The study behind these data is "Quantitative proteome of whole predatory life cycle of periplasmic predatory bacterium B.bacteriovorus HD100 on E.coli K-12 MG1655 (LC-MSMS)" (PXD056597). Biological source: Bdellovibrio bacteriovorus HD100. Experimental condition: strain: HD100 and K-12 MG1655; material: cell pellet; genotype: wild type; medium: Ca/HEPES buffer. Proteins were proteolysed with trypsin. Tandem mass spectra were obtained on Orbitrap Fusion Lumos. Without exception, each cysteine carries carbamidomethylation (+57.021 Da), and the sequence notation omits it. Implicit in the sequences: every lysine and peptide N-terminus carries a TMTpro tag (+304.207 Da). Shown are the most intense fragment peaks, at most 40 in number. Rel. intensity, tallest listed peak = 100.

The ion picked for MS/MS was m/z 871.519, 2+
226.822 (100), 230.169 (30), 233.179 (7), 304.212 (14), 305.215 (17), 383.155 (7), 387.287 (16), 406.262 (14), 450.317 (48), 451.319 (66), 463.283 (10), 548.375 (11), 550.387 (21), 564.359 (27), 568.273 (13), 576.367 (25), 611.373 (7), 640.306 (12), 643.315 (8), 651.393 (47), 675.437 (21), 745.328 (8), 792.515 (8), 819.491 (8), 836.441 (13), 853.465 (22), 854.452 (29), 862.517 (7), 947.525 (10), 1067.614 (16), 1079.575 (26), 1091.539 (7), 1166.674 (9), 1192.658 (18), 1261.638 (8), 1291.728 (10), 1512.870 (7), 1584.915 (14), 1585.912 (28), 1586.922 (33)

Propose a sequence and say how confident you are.
TGLVGSMEIVK
Match confidence: very high

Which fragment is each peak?
m/z 451.319: y1
m/z 550.387: y2
m/z 792.515: y4
m/z 1067.614: y7
m/z 1166.674: y8
m/z 406.262: b1
m/z 463.283: b2
m/z 576.367: b3
m/z 675.437: b4
m/z 819.491: b6
m/z 1079.575: b8
m/z 1192.658: b9
m/z 1291.728: b10
m/z 548.375: a3
m/z 862.517: prec-H2O 2+
m/z 305.215: whole tag

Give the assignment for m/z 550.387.
The signal at m/z 550.387 corresponds to y2, namely the last 2 residues (VK), charge 1+.

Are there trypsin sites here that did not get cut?
Zero.

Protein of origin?
Replicative DNA helicase (dnaB, Q6MRN7), residues 154 to 164.

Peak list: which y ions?
y1, y2, y4, y7 and y8.